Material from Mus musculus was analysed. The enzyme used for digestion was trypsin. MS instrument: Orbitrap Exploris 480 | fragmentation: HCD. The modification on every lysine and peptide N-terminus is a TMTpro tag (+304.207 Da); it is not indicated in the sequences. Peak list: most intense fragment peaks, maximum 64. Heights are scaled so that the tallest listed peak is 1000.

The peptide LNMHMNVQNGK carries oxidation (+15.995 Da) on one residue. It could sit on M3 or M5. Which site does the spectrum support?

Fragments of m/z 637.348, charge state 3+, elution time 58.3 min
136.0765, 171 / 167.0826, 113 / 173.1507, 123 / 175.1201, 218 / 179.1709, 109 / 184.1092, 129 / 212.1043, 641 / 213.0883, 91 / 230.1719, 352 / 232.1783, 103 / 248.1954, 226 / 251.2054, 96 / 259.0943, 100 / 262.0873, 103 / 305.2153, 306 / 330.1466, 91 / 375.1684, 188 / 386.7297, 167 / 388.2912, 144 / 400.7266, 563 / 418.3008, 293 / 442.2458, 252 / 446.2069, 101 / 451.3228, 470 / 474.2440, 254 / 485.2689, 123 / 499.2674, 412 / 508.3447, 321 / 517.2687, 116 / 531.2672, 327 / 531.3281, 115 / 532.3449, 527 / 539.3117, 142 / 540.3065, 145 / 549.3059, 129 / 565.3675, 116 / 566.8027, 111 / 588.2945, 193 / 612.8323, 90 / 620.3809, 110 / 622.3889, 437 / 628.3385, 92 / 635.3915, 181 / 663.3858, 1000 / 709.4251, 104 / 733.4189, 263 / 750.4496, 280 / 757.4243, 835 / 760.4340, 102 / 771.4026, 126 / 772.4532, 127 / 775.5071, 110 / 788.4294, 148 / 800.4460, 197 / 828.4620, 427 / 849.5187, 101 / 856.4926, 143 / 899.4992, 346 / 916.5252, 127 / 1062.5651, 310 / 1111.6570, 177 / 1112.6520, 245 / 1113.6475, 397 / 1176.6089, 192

The modification sits at M5, so the peptide is LNMHM(ox)NVQNGK. There is a fit between b(4)++ at 400.7266, b(3) at 663.3858 and b(4) at 800.4460 and M5, and none between b(4)++ at 400.7266, b(3) at 663.3858 and b(4) at 800.4460 and M3.

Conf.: 99%
Labelled peaks: cleaved tag 305.2153; b(4)++ 400.7266; b(1) 418.3008; y(1) 451.3228; b(5)++ 474.2440; y(2) 508.3447; b(6)++ 531.2672; b(2) 532.3449; y(3) 622.3889; a(3) 635.3915; b(3) 663.3858; y(4)-NH3 733.4189; y(4) 750.4496; a(4) 772.4532; b(4) 800.4460; y(5) 849.5187